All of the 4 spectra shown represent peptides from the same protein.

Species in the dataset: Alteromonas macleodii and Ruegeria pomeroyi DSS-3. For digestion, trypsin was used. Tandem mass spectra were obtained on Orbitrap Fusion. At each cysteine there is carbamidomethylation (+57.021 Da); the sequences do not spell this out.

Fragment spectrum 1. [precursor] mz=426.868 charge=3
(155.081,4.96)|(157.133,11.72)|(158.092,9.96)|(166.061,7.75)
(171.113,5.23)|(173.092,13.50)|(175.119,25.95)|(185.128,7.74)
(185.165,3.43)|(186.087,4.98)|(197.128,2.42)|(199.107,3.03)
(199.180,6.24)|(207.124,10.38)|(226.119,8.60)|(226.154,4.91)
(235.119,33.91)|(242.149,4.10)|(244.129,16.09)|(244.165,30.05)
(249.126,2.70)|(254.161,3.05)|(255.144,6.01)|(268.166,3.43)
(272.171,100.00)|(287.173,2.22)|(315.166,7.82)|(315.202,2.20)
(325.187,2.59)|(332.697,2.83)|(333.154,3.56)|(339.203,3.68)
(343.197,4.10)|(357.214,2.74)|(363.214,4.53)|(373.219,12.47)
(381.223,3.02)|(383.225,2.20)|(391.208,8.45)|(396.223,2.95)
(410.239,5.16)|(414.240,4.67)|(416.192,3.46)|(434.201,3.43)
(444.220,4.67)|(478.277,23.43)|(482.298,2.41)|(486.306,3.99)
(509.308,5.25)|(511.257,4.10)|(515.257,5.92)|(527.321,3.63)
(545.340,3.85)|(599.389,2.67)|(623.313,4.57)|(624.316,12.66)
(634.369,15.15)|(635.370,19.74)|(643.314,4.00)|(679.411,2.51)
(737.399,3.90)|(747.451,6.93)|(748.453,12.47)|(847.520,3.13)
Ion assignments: a2 158.092, y1 175.119, b2 186.087, y5-H2O++ 249.126, y2-H2O 254.161, y2-NH3 255.144, y2 272.171, b3 333.154, b4-H2O 416.192, b4 434.201, y4 444.220, y5 515.257, y7 643.314
Leading candidate: NAFTMAGAAGDPR, 0.99

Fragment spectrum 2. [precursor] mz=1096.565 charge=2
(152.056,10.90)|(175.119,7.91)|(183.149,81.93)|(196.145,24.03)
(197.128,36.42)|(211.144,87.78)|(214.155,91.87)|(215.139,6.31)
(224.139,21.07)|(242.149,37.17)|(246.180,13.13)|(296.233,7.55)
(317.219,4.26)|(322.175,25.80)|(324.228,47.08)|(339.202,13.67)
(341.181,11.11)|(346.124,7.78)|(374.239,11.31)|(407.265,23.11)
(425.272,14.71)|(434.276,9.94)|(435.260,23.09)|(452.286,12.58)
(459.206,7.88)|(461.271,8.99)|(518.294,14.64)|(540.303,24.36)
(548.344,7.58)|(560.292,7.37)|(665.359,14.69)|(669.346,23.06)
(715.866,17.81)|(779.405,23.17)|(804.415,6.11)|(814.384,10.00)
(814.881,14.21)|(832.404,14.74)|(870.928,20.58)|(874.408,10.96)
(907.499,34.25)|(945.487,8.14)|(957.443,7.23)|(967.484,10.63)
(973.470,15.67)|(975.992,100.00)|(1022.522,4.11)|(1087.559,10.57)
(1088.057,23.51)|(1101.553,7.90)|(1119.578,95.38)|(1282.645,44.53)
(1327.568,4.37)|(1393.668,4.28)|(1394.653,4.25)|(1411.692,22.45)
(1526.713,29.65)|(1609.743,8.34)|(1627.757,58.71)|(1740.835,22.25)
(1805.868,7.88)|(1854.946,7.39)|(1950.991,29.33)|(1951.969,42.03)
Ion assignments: internal IP-CO 183.149, internal IT-H2O 197.128, internal IP 211.144, a2 214.155, internal IT 215.139, b2-H2O 224.139, b2 242.149, y2 246.180, y3 317.219, b3-NH3 322.175, internal IPI 324.228, b3 339.202, internal PDK 341.181, internal TDE 346.124, y4 374.239, internal PIIT 425.272, b4-H2O 434.276, b4-NH3 435.260, b4 452.286, internal ITDE 459.206, y5 461.271, y6 518.294, internal PIITD 540.303, b5-NH3 548.344, y11++ 560.292, y7 665.359, internal PIITDE 669.346, y8 779.405, y15++ 814.384, y15++ 13C 814.881, y16++ 870.928, y9 907.499, y18-NH3++ 967.484, y18++ 975.992, y10 1022.522, precursor-H2O++ 1087.559, precursor-NH3++ 1088.057, y11 1119.578, y12 1282.645, y13-H2O 1393.668, y13-NH3 1394.653, y13 1411.692, y14 1526.713, y15-H2O 1609.743, y15 1627.757, y16 1740.835, y18 1950.991
Leading candidate: QIPIITDEYPDKNFGSGAVK, 0.99

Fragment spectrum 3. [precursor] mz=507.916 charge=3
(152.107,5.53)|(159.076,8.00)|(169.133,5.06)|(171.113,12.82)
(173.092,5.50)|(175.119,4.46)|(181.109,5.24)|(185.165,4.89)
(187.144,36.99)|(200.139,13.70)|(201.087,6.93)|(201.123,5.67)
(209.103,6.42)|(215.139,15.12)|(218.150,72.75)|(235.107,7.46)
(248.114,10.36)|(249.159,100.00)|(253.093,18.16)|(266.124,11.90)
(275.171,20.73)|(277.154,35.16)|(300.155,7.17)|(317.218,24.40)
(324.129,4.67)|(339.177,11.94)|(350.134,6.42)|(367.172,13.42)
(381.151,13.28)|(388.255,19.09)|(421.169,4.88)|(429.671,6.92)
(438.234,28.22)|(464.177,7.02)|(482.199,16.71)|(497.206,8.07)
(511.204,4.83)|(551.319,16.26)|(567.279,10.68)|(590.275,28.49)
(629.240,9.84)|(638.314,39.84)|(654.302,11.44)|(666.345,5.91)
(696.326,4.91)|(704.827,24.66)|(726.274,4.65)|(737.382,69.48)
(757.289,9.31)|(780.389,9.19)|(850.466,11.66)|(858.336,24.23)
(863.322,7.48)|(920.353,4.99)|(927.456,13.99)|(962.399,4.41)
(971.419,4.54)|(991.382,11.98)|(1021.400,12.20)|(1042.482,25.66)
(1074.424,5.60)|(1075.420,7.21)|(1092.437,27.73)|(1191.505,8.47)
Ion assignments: a2 187.144, y2-H2O 200.139, y2-NH3 201.123, b2 215.139, y2 218.150, internal GAH 266.124, y3 317.218, internal AHD 324.129, internal DYA 350.134, internal TGAH 367.172, internal GAHD 381.151, y4 388.255, internal NDYA 464.177, y5 551.319, y10++ 590.275, y12++ 654.302, y6 666.345, y13++ 704.827, y7 780.389, y8 927.456, b9 971.419, y9 1042.482
Leading candidate: ITGAHDFNDYAVAK, 0.99
Looks chimeric with: YLVAEYGAK (2+), giving y3 275.171, b2 277.154, y4 438.234, y5 567.279, y6 638.314, y7 737.382, y8 850.466

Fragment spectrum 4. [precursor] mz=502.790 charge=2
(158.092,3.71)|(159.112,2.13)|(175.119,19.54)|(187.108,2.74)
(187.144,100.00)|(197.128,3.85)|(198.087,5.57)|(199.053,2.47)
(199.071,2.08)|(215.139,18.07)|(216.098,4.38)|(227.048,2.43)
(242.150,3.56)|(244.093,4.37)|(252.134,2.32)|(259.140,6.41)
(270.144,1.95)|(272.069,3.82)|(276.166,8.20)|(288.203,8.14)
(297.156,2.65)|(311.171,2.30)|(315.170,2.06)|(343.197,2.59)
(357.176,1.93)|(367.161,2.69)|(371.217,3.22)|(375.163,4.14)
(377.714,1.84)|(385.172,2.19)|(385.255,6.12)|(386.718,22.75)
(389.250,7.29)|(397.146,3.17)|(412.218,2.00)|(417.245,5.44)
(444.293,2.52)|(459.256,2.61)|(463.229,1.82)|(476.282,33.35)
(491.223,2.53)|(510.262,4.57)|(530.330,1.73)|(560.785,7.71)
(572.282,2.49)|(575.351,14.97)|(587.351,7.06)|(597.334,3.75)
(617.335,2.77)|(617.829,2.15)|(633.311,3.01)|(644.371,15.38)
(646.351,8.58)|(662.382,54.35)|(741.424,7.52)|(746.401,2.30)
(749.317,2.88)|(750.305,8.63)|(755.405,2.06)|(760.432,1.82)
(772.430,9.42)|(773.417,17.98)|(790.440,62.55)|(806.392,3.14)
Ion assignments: y1-NH3 158.092, internal SV-CO 159.112, y1 175.119, internal SV 187.108, a2 187.144, b2-H2O 197.128, internal QS-H2O 198.087, b2 215.139, internal QS 216.098, internal LQ 242.150, y2-NH3 259.140, y2 276.166, b3 343.197, y7-H2O++ 386.718, y3 389.250, b4-H2O 412.218, y4-NH3 459.256, y4 476.282, y5 575.351, y6-H2O 644.371, y6 662.382, y7-H2O 772.430, y7-NH3 773.417, y7 790.440
Leading candidate: TLQSVSLTR, 0.99
Looks chimeric with: GDAISDAVVR (2+), giving b3 244.093, b4 357.176, y4 444.293, y6 646.351

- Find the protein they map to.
  Valine--tRNA ligase (valS, Q5LP30, Ruegeria pomeroyi).

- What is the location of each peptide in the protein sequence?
  NAFTMAGAAGDPR (144-156), QIPIITDEYPDKNFGSGAVK (291-310), ITGAHDFNDYAVAK (311-324), TLQSVSLTR (573-581).

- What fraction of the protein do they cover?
  5%, that is 56 of 1020 residues.